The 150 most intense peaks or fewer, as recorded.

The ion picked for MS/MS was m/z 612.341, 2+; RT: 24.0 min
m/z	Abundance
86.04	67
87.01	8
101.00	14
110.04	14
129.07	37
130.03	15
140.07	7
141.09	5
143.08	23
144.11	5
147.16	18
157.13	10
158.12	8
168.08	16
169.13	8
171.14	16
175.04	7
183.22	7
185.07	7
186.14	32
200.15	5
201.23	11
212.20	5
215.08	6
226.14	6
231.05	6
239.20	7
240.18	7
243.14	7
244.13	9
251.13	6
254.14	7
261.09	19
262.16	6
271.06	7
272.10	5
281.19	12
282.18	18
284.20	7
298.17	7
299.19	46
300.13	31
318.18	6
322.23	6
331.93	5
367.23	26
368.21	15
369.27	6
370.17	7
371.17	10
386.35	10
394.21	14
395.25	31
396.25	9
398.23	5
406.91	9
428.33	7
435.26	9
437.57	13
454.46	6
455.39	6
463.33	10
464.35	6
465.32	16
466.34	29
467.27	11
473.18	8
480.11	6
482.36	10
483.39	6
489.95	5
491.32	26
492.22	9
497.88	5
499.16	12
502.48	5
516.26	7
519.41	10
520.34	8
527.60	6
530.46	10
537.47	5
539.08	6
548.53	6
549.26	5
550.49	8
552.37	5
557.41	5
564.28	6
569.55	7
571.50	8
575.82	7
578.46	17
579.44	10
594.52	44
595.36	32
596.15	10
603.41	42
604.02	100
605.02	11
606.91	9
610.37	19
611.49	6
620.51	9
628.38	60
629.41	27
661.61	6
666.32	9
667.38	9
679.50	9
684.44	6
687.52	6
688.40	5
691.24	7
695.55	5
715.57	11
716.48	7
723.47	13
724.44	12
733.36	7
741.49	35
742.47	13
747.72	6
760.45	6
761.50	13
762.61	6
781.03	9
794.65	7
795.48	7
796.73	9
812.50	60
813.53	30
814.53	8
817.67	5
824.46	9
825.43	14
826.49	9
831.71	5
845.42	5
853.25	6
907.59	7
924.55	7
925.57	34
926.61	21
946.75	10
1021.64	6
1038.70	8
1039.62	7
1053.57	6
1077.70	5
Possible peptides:
#1 QGLIAIHTENK (0.99)
PTMs: none; Elemental formula: C53H90N16O17; Explained intensity: 44%; Backbone bonds with an ion: 8 of 10; Protein: CAAX prenyl protease (TGME49_221170, A0A125YGE3); Organism: Toxoplasma gondii; Measured neutral mass: 1222.667 Da; Order not fixed by the main ion series: Q1-G2, T8-E9
Peak annotations:
86.04 imm. L/I
110.04 imm. H
129.07 y1-H2O
147.16 y1
168.08 b2-H2O
186.14 b2
244.13 y2-NH3
261.09 y2
281.19 b3-H2O
282.18 b3-NH3
299.19 b3
394.21 b4-H2O
395.25 b4-NH3
396.25 b4-NH3 iso1
406.91 y7++
463.33 y8++
465.32 b5-H2O
466.34 b5-NH3
467.27 b5-NH3 iso1
483.39 b5
491.32 y4
492.22 y4 iso1
578.46 b6-H2O
603.41 p-H2O++
628.38 y5
629.41 y5 iso1
715.57 b7-H2O
723.47 y6-H2O
741.49 y6
742.47 y6 iso1
812.50 y7
813.53 y7 iso1
907.59 y8-H2O
925.57 y8
926.61 y8 iso1
1021.64 y9-NH3
1038.70 y9
1039.62 y9 iso1

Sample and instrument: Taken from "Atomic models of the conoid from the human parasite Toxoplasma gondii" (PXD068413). The specimen is from Toxoplasma gondii. The sample was digested using trypsin. MS instrument: Orbitrap Eclipse. Expect fragment mass errors of up to 0.5 m/z.